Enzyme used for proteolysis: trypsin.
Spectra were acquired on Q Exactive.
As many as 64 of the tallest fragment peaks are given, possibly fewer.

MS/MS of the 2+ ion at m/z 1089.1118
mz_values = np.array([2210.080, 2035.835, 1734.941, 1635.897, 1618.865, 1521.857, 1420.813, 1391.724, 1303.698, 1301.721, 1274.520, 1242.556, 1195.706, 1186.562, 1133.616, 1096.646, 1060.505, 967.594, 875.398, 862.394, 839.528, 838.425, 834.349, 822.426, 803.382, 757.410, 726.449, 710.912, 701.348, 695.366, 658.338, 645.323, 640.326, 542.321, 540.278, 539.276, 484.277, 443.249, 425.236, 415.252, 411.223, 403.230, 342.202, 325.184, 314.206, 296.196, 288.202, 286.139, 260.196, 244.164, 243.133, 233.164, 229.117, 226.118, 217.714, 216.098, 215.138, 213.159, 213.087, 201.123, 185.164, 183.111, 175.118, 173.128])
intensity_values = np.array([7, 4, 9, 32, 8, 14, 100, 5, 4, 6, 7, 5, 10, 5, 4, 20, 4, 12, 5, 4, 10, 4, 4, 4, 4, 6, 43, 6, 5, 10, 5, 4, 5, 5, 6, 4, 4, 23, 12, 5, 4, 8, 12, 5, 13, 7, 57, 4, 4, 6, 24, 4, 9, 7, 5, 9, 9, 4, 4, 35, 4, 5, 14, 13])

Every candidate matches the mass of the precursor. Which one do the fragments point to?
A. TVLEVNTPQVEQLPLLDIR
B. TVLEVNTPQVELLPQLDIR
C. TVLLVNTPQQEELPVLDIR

Answer: A
Counting the matched b and y ions gives 18 for A, 16 for B and 5 for C.

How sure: firm, 99%
Matched peaks:
175.118 → y1+
288.202 → y2+
403.230 → y3+
726.449 → y6+
839.528 → y7+
967.594 → y8+
1096.646 → y9+
1195.706 → y10+
1420.813 → y12+
710.912 → y12++
1521.857 → y13+
1635.897 → y14+
1734.941 → y15+
201.123 → b2+
314.206 → b3+
443.249 → b4+
542.321 → b5+
757.410 → b7+
1618.865 → y14-NH3+
183.111 → b2-H2O+
296.196 → b3-H2O+
425.236 → b4-H2O+
173.128 → a2+
415.252 → a4+
185.164 → int VL-CO
213.159 → int VL
215.138 → int LE-CO
216.098 → int NT
226.118 → int PQ
229.117 → int EV
243.133 → int LE
325.184 → int PQV
342.202 → int VLE
695.366 → int PQVEQL